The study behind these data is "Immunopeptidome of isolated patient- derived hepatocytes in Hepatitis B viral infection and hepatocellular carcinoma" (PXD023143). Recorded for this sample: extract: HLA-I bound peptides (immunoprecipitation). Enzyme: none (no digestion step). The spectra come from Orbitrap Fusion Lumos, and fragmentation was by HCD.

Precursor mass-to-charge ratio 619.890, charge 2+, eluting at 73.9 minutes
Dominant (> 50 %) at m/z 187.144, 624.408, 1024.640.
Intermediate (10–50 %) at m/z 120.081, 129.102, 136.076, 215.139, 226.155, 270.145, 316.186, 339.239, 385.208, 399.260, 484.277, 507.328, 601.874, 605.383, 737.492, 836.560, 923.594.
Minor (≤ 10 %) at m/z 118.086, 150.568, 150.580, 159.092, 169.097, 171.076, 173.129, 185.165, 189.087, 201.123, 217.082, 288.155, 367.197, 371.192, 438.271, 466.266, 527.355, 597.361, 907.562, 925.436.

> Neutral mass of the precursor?
Using (m/z − 1.00728) × 2, the mass is 1237.765 Da.

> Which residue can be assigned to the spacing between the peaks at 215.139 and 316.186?
A difference of 101.047 is observed; it matches threonine (T), residue mass 101.048.

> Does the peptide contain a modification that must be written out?
None to report.

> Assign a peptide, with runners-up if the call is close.
TITSVLPKPALV 99%

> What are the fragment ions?
  118.086 y1
  399.260 y4
  527.355 y5
  624.408 y6
  737.492 y7
  836.560 y8
  923.594 y9
  1024.640 y10
  215.139 b2
  316.186 b3
  385.208 b4-H2O
  484.277 b5-H2O
  597.361 b6-H2O
  187.144 a2
  169.097 internal PA
  171.076 internal TS-H2O
  189.087 internal TS
  226.155 internal PK
  270.145 internal TSV-H2O
  288.155 internal TSV
  339.239 internal LPK
  507.328 internal PKPAL